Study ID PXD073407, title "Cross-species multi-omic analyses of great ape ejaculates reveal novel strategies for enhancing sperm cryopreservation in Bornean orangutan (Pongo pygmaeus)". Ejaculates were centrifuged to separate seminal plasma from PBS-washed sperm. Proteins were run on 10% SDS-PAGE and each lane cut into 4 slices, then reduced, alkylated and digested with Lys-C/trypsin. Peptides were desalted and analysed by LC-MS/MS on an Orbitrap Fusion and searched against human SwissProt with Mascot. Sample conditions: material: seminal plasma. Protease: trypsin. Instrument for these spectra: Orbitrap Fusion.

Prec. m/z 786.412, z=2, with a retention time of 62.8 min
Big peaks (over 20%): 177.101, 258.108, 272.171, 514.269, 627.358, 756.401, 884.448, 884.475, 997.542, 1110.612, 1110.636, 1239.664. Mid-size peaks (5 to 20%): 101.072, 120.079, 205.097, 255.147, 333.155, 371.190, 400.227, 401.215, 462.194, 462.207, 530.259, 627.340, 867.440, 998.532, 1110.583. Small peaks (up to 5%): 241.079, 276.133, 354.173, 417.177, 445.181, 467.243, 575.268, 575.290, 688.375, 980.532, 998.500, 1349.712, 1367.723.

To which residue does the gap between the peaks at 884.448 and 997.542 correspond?
Peak-to-peak difference 113.094; matches leucine or isoleucine (L/I), residue mass 113.084.

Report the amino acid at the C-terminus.
R = arginine.

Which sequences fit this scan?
{"GFQQ[Deamidated]LLQELNQPR": "near certain"}

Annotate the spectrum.
101.072 = Q immonium; 120.079 = F immonium; 177.101 = a2; 205.097 = b2; 255.147 = y2-NH3; 258.108 = QQ[Deamidated] internal; 272.171 = y2; 276.133 = FQ internal; 333.155 = b3; 371.190 = QQ[Deamidated]L internal; 400.227 = y3; 462.194 = b4; 514.269 = y4; 575.290 = b5; 627.358 = y5; 688.375 = b6; 756.401 = y6; 867.440 = y7-NH3; 884.448 = y7; 980.532 = y8-NH3; 997.542 = y8; 1110.636 = y9; 1239.664 = y10; 1349.712 = y11-H2O; 1367.723 = y11

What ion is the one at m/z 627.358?
Ion y5 is the peak at m/z 627.358: the last 5 residues (LNQPR), charge 1+.

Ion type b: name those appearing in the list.
b2, b3, b4, b5 and b6.